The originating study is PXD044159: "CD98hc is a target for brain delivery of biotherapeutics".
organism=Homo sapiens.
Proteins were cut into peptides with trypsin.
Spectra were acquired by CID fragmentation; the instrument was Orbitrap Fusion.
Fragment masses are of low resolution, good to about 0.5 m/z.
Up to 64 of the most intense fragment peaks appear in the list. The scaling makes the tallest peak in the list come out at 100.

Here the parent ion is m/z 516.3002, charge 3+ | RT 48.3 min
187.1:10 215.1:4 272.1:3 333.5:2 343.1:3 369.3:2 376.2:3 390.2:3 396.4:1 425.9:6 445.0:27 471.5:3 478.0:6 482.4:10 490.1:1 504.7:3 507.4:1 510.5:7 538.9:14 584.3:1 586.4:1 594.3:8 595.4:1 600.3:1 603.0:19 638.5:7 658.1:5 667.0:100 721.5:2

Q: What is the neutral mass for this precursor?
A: 1545.879 Da, where the mass equals 3 times (m/z − 1.00728).

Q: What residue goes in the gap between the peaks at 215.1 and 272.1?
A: That is a gap of 57.0, so it matches glycine (G) (residue mass 57.0).

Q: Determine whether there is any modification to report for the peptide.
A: Yes, as follows: a TMT 6/10/11-plex tag on K12.

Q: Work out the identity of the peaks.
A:
a2 187.1
b2 215.1
b3 272.1
b4 343.1
y4++ 369.3
y1 376.2
y10+++ 445.0
y6++ 482.4
precursor-H2O+++ 510.5
y7++ 538.9
b6 584.3
y3 600.3
y8++ 603.0
y9++ 638.5
y10++ 667.0

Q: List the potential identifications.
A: DVGAQILLHSHK(tmt), 0.99

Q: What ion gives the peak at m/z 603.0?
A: The peak at m/z 603.0 is assigned to y8++, which represents the last 8 residues (QILLHSHK), charge 2+.

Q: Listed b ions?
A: b2, b3, b4 and b6.

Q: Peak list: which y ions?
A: y1, y3, y4, y6, y7, y8, y9 and y10.

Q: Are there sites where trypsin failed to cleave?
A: Missed cleavages: none.